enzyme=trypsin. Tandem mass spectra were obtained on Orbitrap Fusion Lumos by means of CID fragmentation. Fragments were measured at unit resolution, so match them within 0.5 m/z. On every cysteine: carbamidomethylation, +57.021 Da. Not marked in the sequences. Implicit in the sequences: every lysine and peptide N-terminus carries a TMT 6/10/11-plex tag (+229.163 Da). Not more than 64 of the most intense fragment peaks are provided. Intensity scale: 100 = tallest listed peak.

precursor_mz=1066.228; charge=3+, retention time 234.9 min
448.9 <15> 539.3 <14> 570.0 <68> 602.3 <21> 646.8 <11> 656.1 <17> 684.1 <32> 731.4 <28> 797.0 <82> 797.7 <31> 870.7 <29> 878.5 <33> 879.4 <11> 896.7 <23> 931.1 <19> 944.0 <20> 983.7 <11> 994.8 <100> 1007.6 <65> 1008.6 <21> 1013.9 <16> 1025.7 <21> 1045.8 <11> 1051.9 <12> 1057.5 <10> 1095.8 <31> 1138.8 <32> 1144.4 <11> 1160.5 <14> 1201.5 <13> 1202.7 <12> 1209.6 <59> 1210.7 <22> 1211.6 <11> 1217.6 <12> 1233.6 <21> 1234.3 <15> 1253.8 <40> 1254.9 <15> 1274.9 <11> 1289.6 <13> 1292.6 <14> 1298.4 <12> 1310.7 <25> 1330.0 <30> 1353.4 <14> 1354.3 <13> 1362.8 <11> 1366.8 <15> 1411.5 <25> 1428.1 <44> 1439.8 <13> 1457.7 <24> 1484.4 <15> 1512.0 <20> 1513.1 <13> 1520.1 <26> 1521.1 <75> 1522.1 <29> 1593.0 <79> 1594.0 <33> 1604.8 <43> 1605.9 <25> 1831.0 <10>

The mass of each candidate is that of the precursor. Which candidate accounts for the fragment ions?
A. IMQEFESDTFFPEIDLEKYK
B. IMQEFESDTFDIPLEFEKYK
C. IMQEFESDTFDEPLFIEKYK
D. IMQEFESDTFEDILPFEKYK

(A)
Matched b and y ions stand at 31 for A, 23 for B, 24 for C and 22 for D.

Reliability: almost certain, 99%
Marked peaks: y2 = 539.3 | y3 = 896.7 | y3^2 = 448.9 | y4 = 1025.7 | y5 = 1138.8 | y5^2 = 570.0 | y6 = 1253.8 | y7 = 1366.8 | y7^2 = 684.1 | y9 = 1593.0 | y9^2 = 797.0 | y10^2 = 870.7 | y11^2 = 944.0 | y12^2 = 994.8 | y14^2 = 1095.8 | y15^2 = 1160.5 | y16^2 = 1233.6 | y17^2 = 1298.4 | y19^2 = 1428.1 | b3 = 602.3 | b4 = 731.4 | b5 = 878.5 | b6 = 1007.6 | b8 = 1209.6 | b9 = 1310.7 | b10 = 1457.7 | b11 = 1604.8 | b13 = 1831.0 | b18^2 = 1330.0 | b19^2 = 1411.5 | y18-H2O^2 = 1353.4 | b9-H2O = 1292.6 | b5 M+1 = 879.4 | b6 M+1 = 1008.6 | b8 M+1 = 1210.7 | y6 M+1 = 1254.9 | y9 M+1 = 1594.0 | b11 M+1 = 1605.9